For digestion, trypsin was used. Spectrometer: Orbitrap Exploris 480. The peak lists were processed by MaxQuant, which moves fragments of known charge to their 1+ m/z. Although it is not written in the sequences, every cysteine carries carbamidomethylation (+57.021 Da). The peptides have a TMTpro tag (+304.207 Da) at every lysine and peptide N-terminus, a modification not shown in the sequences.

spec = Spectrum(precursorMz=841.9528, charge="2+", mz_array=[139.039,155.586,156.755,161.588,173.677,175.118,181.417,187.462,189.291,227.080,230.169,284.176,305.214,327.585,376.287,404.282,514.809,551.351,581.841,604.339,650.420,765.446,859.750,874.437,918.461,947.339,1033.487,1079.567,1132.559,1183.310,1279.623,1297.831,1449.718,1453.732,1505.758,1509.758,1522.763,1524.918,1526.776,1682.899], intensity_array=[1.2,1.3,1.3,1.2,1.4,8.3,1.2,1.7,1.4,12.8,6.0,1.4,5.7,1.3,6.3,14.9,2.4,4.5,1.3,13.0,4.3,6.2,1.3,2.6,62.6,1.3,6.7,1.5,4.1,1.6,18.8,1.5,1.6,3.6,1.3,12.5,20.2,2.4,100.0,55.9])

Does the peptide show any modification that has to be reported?
No modifications to list.

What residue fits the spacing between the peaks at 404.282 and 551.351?
The residue mass of phenylalanine (F) is 147.068, which matches the gap of 147.069.

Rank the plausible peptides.
VFVDGQEGTTGLR (99%)

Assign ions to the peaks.
175.118 y1, 604.339 y6, 918.461 y9, 1033.487 y10, 1132.559 y11, 1279.623 y12, 404.282 b1, 551.351 b2, 650.420 b3, 765.446 b4, 1079.567 b7, 376.287 a1, 1682.899 precursor, 305.214 whole tag